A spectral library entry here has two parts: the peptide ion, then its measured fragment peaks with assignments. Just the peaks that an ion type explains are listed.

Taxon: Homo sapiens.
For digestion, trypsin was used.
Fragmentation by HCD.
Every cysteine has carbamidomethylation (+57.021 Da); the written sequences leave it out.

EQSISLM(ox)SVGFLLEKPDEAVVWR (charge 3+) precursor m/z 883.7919
102.0554	17% (a1)
120.0810	33% (immonium F)
173.1284	30% (int SI-CO)
175.1193	19% (y1)
183.1139	5% (int SI-H2O)
201.1232	15% (int SI)
213.0864	6% (int PD)
240.0980	65% (b2-H2O)
244.1284	5% (int SVG)
258.1081	16% (b2)
270.1466	5% (int SIS-H2O)
288.1575	5% (int SIS)
304.1674	4% (int VGF)
318.1820	17% (int GFL)
327.1297	51% (b3-H2O)
330.1478	6% (int SLM(ox)-H2O)
345.1407	6% (b3)
348.1575	5% (int SLM(ox))
460.2670	8% (y3)
527.2479	6% (b5-H2O)
550.2976	6% (y9++)
559.3425	4% (y4)
630.3712	6% (y5)
759.4159	36% (y6)
801.4445	4% (y13++)
874.4443	6% (y7)
971.4975	100% (y8)
1099.6010	31% (y9)
1228.6354	25% (y10)
1229.6237	17% (b22-NH3++)
1341.7014	21% (y11)
1658.8789	14% (y14)
P(correct): 99%

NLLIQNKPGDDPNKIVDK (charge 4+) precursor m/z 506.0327
129.1029	39% (y1-H2O)
147.1131	12% (y1)
200.1402	100% (a2)
228.1346	14% (b2)
262.1407	11% (y2)
270.1099	6% (int PGD)
341.2183	10% (b3)
361.2092	8% (y3)
407.2470	47% (y7++)
464.7547	9% (y8++)
560.9689	37% (y15+++)
599.3124	34% (y11++)
775.8979	33% (y14-NH3++)
776.3991	38% (y14-NH3++ M+1)
784.4070	14% (y14++)
813.4865	27% (y7)
1197.6147	10% (y11)
P(correct): 99%

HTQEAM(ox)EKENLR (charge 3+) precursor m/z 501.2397
102.0548	17% (immonium E)
110.0712	100% (immonium H)
175.1195	15% (y1)
211.1206	7% (a2)
230.1157	13% (int TQ)
239.1141	27% (b2)
240.1014	5% (b4-NH3++)
284.1344	8% (b5++)
330.1999	9% (y5++)
394.7226	6% (y6++)
402.2456	16% (y3)
468.2387	7% (y7++)
479.9075	53% (p-CH4SO+++)
495.2366	46% (p-H2O+++)
496.2195	17% (b4)
531.2896	47% (y4)
549.2504	6% (b5-H2O)
567.2543	24% (b5)
568.2847	9% (y9++)
623.3098	7% (y10-H2O++)
623.8038	10% (y10-NH3++)
632.3192	11% (y10++)
650.8298	21% (y11-CH4SO++)
659.3839	25% (y5)
682.8272	37% (y11++)
714.3045	9% (b6)
788.4310	23% (y6)
P(correct): 99%

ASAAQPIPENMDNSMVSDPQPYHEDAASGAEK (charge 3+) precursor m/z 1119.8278
115.0865	7% (int AA-CO)
143.0815	5% (int AA)
183.1488	25% (int PI-CO)
200.1030	16% (int AQ)
211.1442	11% (int PI)
212.1027	69% (b3-H2O)
226.1183	15% (int QP)
230.1136	33% (b3)
271.1400	14% (int AAQ)
273.1557	17% (a4)
276.1555	10% (y2)
301.1506	63% (b4)
339.2031	18% (int QPI)
341.1450	36% (int PEN)
358.1717	14% (int SAAQ)
404.2154	6% (y4)
429.2084	33% (b5)
472.1837	5% (int PENM)
491.2460	19% (y5)
526.2658	7% (b6)
587.2131	21% (int PENMD)
633.3207	11% (y7)
637.7850	21% (y12++)
639.3459	9% (b7)
701.2574	10% (int PENMDN)
748.3491	9% (y8)
750.3408	32% (y14++)
877.3878	14% (y9)
1014.4453	27% (y10)
1124.4751	6% (y21++)
1274.5594	54% (y12)
1360.0660	41% (y25++)
1465.1342	16% (y27++)
1482.6571	9% (y14-NH3)
1499.6722	100% (y14)
1701.7223	18% (y16)
1800.8020	18% (y17)
P(correct): 99%